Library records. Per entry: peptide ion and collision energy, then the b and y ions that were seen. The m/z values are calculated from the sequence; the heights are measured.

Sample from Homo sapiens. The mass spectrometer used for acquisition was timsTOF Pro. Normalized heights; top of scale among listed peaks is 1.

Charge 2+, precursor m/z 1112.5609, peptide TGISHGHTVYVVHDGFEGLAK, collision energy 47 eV
331.234   1.000 = y3
388.255   0.385 = y4
496.251   0.529 = b5
517.298   0.221 = y5
553.273   0.586 = b6
664.366   0.375 = y6
690.332   0.336 = b7
721.388   0.260 = y7
791.379   0.548 = b8
836.415   0.519 = y8
890.448   0.106 = b9
973.474   0.317 = y9
1053.511   0.423 = b10
1072.542   0.106 = y10
1334.674   0.106 = y12
1503.734   0.231 = b14

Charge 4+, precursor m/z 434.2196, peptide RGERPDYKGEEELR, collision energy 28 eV
250.140   0.203 = b4(2+)
288.203   0.305 = y2
343.172   0.127 = b3
356.180   1.000 = b6(2+)
417.246   0.800 = y3
430.727   0.168 = y7(2+)
437.712   0.292 = b7(2+)
499.274   0.190 = b4
501.759   0.295 = b8(2+)
512.259   0.279 = y8(2+)
546.288   0.451 = y4
594.791   0.038 = b10(2+)
675.331   0.206 = y5
696.349   0.086 = y11(2+)
732.352   0.346 = y6
874.417   0.146 = b7
1023.511   0.127 = y8

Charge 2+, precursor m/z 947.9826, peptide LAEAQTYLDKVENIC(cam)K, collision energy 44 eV
307.143   0.623 = y2
314.171   1.000 = b3
385.208   0.898 = b4
420.228   0.232 = y3
513.267   0.638 = b5
534.270   0.391 = y4
614.314   0.159 = b6
663.313   0.681 = y5
762.381   0.362 = y6
777.378   0.159 = b7
890.476   0.362 = y7
1005.503   0.145 = y8
1118.587   0.739 = y9
1232.652   0.696 = b11
1382.698   0.188 = y11

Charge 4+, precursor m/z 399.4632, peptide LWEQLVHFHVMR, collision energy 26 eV
300.171   0.059 = b2
306.159   0.059 = y2
345.181   0.263 = y5(2+)
405.228   0.828 = y3
413.711   0.344 = y6(2+)
429.213   0.339 = b3
463.245   0.301 = y7(2+)
519.787   0.554 = y8(2+)
542.287   1.000 = y4
557.272   0.199 = b4
689.355   0.500 = y5
741.377   0.124 = y11(2+)
826.414   0.715 = y6
925.482   0.306 = y7
1038.567   0.070 = y8

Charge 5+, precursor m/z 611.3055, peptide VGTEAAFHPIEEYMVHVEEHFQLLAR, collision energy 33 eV
258.145   0.679 = b3
359.240   0.420 = y3
442.759   0.741 = y7(2+)
472.324   1.000 = y4
507.280   0.271 = y8(2+)
529.262   0.543 = b6
600.383   0.481 = y5
621.336   0.395 = y10(2+)
689.865   0.938 = y11(2+)
739.399   0.642 = y12(2+)
747.451   0.420 = y6
813.389   0.296 = b8
1013.553   0.716 = y8
1015.494   0.321 = y16(2+)
1072.036   0.358 = y17(2+)
1142.595   0.420 = y9
1241.664   0.161 = y10

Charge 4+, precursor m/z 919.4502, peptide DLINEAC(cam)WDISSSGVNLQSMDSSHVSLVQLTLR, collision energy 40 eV
229.118   0.558 = b2
389.251   0.512 = y3
456.245   0.744 = b4
585.288   0.523 = b5
630.393   0.384 = y5
656.325   0.477 = b6
729.462   0.128 = y6
793.422   0.314 = y14(2+)
816.356   0.384 = b7
836.938   0.442 = y15(2+)
929.578   0.116 = y8
957.509   0.604 = y17(2+)
1014.531   1.000 = y18(2+)
1092.576   0.570 = y20(2+)
1223.124   0.918 = y23(2+)
1510.234   0.128 = y27(2+)

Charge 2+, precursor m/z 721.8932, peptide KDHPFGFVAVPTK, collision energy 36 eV
345.213   0.556 = y3
381.188   1.000 = b3
515.319   0.094 = y5
614.387   0.085 = y6
625.309   0.231 = b5
682.331   0.231 = b6
761.456   0.085 = y7
818.477   0.103 = y8
829.399   0.385 = b7
928.468   0.120 = b8
999.505   0.085 = b9
1062.598   0.103 = y10
1098.573   0.179 = b10

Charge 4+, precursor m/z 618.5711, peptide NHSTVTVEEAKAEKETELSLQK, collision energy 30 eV
252.109   0.811 = b2
275.171   0.645 = y2
320.656   0.811 = b6(2+)
388.255   0.689 = y3
409.735   0.611 = y7(2+)
440.189   0.833 = b4
475.287   0.833 = y4
534.751   0.411 = b10(2+)
538.303   0.956 = y9(2+)
539.257   0.256 = b5
588.372   0.500 = y5
598.799   0.678 = b11(2+)
634.318   0.678 = b12(2+)
638.343   0.267 = y11(2+)
640.305   0.811 = b6
698.839   0.111 = b13(2+)
702.391   0.600 = y12(2+)
717.414   0.244 = y6
737.909   0.678 = y13(2+)
739.373   0.122 = b7
802.430   0.311 = y14(2+)
818.462   0.278 = y7
866.952   0.867 = y15(2+)
868.416   0.256 = b8
916.486   1.000 = y16(2+)
947.504   0.556 = y8
967.010   0.433 = y17(2+)
1016.544   0.622 = y18(2+)
1099.053   0.111 = b20(2+)
1196.591   0.411 = b11
1275.679   0.144 = y11

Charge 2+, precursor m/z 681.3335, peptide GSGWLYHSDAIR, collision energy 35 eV
288.203   0.125 = y2
359.240   0.329 = y3
388.162   0.233 = b4
474.267   0.213 = y4
501.246   0.108 = b5
561.299   0.711 = y5
664.309   0.129 = b6
698.358   1.000 = y6
801.368   0.221 = b7
861.421   0.912 = y7
974.505   0.213 = y8
1003.427   0.080 = b9
1074.464   0.225 = b10
1187.548   0.205 = b11
1217.606   0.044 = y10

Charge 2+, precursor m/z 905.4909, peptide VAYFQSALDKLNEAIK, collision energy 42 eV
260.197   0.095 = y2
331.234   0.486 = y3
334.176   0.495 = b3
460.277   1.000 = y4
481.245   0.219 = b4
574.320   0.219 = y5
609.303   0.676 = b5
687.404   0.419 = y6
696.335   0.438 = b6
815.499   0.952 = y7
880.456   0.124 = b8
930.525   0.305 = y8
995.483   0.257 = b9
1043.609   0.209 = y9
1114.647   0.390 = y10
1201.679   0.209 = y11
1329.737   0.390 = y12

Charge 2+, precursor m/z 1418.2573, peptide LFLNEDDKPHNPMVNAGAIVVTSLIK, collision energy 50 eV
373.281   0.310 = y3
660.429   0.380 = y6
759.497   0.605 = y7
975.478   0.479 = b8
1209.590   0.662 = b10
1323.633   0.563 = b11
1420.686   1.000 = b12

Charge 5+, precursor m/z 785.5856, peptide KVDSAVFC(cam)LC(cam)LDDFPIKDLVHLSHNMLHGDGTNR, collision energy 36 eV
343.198   0.298 = b3
374.205   0.421 = b7(2+)
378.673   0.444 = y7(2+)
447.231   1.000 = y4
454.221   0.483 = b8(2+)
501.267   0.326 = b5
510.763   0.337 = b9(2+)
562.258   0.118 = y5
590.778   0.309 = b10(2+)
600.335   0.837 = b6
619.279   0.764 = y6
626.286   0.236 = y11(2+)
647.320   0.292 = b11(2+)
669.802   0.545 = y12(2+)
726.344   0.573 = y13(2+)
747.404   0.247 = b7
756.338   0.343 = y7
762.347   0.303 = b13(2+)
794.874   0.725 = y14(2+)
835.881   0.135 = b14(2+)
844.408   0.472 = y15(2+)
869.422   0.405 = y8
900.950   0.253 = y16(2+)
907.434   0.455 = b8
940.950   0.157 = b16(2+)
958.463   0.315 = y17(2+)
1000.463   0.225 = y9
1020.518   0.337 = b9
1022.511   0.202 = y18(2+)
1062.511   0.281 = b18(2+)
1079.053   0.056 = y19(2+)
1114.506   0.180 = y10
1119.053   0.174 = b19(2+)
1127.579   0.332 = y20(2+)
1180.549   0.129 = b10
1251.565   0.056 = y11
1258.627   0.202 = y22(2+)
1293.658   0.067 = b22(2+)
1316.140   0.365 = y23(2+)
1338.597   0.169 = y12
1372.682   0.472 = y24(2+)

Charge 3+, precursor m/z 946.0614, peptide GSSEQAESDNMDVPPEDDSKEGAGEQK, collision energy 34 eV
361.135   0.604 = b4
461.235   0.233 = y4
489.194   0.256 = b5
560.231   0.930 = b6
582.262   1.000 = y11(2+)
743.836   0.581 = y14(2+)
776.306   0.535 = b8
891.333   0.233 = b9
1074.455   0.302 = y20(2+)
1138.977   0.256 = y21(2+)
1238.524   0.256 = y23(2+)